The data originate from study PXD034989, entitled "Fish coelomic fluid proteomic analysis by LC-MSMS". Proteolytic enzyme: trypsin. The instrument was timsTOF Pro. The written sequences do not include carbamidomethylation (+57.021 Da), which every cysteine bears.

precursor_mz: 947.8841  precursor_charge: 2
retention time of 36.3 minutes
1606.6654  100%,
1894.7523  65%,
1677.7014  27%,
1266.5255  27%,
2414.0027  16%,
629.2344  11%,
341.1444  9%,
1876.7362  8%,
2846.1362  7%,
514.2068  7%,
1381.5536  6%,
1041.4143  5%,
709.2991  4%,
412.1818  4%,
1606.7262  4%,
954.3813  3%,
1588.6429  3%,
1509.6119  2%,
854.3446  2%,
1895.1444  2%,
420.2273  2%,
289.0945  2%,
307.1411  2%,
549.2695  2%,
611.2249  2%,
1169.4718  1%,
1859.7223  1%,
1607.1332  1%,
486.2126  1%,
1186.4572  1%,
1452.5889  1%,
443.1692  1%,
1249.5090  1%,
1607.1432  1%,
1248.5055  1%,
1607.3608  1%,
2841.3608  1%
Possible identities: {"GCAPGADPQSNMCELCK": "99%"}
Mods: only the fixed ones
Elemental formula: C73H119N23O28S4
Calculated mass: 1893.7478 Da
Bond coverage: 13 of 16
Precursor neutral mass: 1893.754 Da
Identified fragments: 289.0945: b3, 307.1411: y2, 341.1444: internal-DPQ, 412.1818: internal-ADPQ, 420.2273: y3, 443.1692: b5, 486.2126: a6, 514.2068: b6, 549.2695: y4, 611.2249: b7-18, 629.2344: b7, 709.2991: y5, 854.3446: b9, 954.3813: y7, 1041.4143: y8, 1169.4718: y9, 1186.4572: b12, 1248.5055: y10-18, 1249.5090: y10-17, 1266.5255: y10, 1381.5536: y11, 1452.5889: y12, 1509.6119: y13, 1606.6654: y14, 1677.7014: y15, 1894.7523: prec